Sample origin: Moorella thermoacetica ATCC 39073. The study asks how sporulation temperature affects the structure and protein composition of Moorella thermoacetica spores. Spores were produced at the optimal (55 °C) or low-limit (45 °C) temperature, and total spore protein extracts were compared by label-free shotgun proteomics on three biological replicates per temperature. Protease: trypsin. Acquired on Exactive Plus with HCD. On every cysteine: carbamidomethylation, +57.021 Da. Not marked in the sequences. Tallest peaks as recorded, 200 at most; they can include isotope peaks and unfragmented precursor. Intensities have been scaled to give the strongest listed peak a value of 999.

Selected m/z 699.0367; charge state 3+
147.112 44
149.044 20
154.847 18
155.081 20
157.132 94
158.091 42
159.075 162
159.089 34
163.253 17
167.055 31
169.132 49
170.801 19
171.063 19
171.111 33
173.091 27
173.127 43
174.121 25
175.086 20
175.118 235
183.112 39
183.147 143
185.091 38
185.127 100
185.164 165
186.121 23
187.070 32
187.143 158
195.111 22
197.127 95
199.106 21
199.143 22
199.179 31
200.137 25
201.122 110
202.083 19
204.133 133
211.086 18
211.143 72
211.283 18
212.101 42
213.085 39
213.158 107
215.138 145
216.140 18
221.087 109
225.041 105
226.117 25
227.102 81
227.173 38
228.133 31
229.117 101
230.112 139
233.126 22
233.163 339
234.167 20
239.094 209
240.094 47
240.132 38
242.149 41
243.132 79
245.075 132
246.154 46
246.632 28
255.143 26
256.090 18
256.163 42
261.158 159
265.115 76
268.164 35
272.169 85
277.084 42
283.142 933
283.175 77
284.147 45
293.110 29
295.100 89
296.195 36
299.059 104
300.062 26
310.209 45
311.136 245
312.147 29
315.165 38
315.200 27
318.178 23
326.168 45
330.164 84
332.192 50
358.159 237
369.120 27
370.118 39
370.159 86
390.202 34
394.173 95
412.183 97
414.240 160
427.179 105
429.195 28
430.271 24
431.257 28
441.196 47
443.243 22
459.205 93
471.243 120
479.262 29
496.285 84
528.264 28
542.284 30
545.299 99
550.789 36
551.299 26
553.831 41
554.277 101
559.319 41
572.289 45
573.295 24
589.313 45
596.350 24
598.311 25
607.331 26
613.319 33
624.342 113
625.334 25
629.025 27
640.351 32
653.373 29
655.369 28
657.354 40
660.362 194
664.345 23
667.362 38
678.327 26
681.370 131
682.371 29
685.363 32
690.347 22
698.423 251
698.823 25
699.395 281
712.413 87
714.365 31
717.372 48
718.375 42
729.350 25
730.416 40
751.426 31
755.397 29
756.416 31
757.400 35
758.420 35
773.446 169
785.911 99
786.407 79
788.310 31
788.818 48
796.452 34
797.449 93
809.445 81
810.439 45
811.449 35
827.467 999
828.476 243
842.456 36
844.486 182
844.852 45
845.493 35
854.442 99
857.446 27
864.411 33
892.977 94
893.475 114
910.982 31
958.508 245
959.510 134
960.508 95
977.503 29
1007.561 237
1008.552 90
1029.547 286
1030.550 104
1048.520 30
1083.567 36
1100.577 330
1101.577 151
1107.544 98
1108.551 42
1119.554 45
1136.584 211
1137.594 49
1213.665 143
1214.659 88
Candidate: FYTLDELLAAMPGKNVQGK - 0.99
Calculated monoisotopic mass: 2094.0820 Da; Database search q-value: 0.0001
Fragment annotation: 827.467 = y8; 283.142 = a2; 1100.577 = y11; 1029.547 = y10; 958.508 = y9; 311.136 = b2; 828.476 = y8 iso1; 358.159 = internal LDE; 414.240 = y8^2; 1101.577 = y11 iso1; 1213.665 = y12; 959.510 = y9 iso1; 204.133 = y2; 471.243 = y9-17^2; 893.475 = y17^2 iso1; 624.342 = internal PGKNVQ; 1030.550 = y10 iso1; 785.911 = y15^2; 545.299 = y5; 412.183 = b3; 960.508 = y9 iso2; 394.173 = b3-18; 892.977 = y17^2; 459.205 = internal TLDE; 1214.659 = y12 iso1; 496.285 = internal PGKNV; 330.164 = internal TLD; 786.407 = y15^2 iso1; 283.175 = internal PGK; 332.192 = y3; 1119.554 = b10-18; 284.147 = a2 iso1; 147.112 = y1; 256.163 = internal LAA; 730.416 = y7; 315.165 = y3-17; 1083.567 = y11-17; 550.789 = y11^2; 842.456 = y16^2; 864.411 = b7-18; 542.284 = y11-17^2; 1048.520 = b9-18; 977.503 = b8-18; 431.257 = y4; 655.369 = y13-17^2; 607.331 = y12^2; 186.121 = y2-18